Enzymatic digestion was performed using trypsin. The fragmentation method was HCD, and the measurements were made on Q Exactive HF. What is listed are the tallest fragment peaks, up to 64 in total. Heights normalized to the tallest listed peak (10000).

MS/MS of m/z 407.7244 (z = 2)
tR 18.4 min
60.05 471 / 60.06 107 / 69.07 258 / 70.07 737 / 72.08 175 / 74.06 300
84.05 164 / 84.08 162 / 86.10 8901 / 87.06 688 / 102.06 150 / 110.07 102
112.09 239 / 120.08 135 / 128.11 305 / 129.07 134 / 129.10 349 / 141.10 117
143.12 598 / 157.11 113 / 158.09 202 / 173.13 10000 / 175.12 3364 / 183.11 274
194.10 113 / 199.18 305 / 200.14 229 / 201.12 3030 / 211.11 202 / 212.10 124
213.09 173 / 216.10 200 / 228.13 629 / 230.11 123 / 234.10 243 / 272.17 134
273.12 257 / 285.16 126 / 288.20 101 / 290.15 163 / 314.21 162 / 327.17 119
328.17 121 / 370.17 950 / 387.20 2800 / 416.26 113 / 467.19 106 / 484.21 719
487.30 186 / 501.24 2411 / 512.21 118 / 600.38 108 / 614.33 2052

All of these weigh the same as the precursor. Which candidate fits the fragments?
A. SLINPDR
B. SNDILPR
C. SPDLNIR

SLINPDR, candidate A. Match counts for b and y ions: 7 for A, 2 for B and 2 for C.

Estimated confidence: almost certain, 99%
Annotation: a2 = 173.13, L/I immonium = 86.10, y1 = 175.12, b2 = 201.12, y3 = 387.20, y4 = 501.24, y5 = 614.33, y3-NH3 = 370.17, P immonium = 70.07, y4-NH3 = 484.21, N immonium = 87.06, internal IN = 228.13, a1 = 60.05, b2-H2O = 183.11, y2-NH3 = 273.12, R-NH3 immonium = 112.09, internal IN-CO = 200.14, y1-NH3 = 158.09, internal PD = 213.09, y2 = 290.15, b3 = 314.21, internal NP = 212.10, y1-H2O = 157.11